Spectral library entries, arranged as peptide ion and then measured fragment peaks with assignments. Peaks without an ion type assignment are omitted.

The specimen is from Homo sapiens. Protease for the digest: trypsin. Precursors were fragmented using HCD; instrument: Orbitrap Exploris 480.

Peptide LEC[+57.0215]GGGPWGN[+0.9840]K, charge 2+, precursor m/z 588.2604
• 129.102 — 0.617 y1-H2O+
• 130.087 — 0.210 y1-NH3+
• 133.043 — 0.270 Imm-C(cam)
• 147.113 — 0.368 y1+
• 155.083 — 0.082 internal GP
• 215.139 — 1.000 a2+
• 218.060 — 0.085 internal C[+57.0215]G
• 243.134 — 0.433 b2+
• 262.141 — 0.153 y2+
• 290.079 — 0.074 internal EC[+57.0215]
• 319.161 — 0.457 y3+
• 467.202 — 0.153 y9++
• 602.295 — 0.235 y5+
• 659.311 — 0.147 y6+
• 716.341 — 0.198 y7+
• 773.357 — 0.518 y8+
• 933.388 — 0.685 y9+
• 1044.420 — 0.104 y10-H2O+
• 1062.427 — 0.149 y10+
Chance of being right: 0.98

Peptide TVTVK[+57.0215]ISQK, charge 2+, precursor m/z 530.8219
• 129.102 — 0.297 y1-H2O+
• 130.087 — 0.109 y1-NH3+
• 147.113 — 0.173 y1+
• 173.129 — 1.000 a2+
• 201.123 — 0.255 b2+
• 258.144 — 0.036 y2-NH3+
• 284.161 — 0.074 b3-H2O+
• 302.171 — 0.048 b3+
• 362.204 — 0.059 y3+
• 430.767 — 0.136 y7++
• 475.288 — 0.042 y4+
• 660.404 — 0.135 y5+
• 759.480 — 0.066 y6+
• 860.520 — 0.429 y7+
Chance of being right: 0.90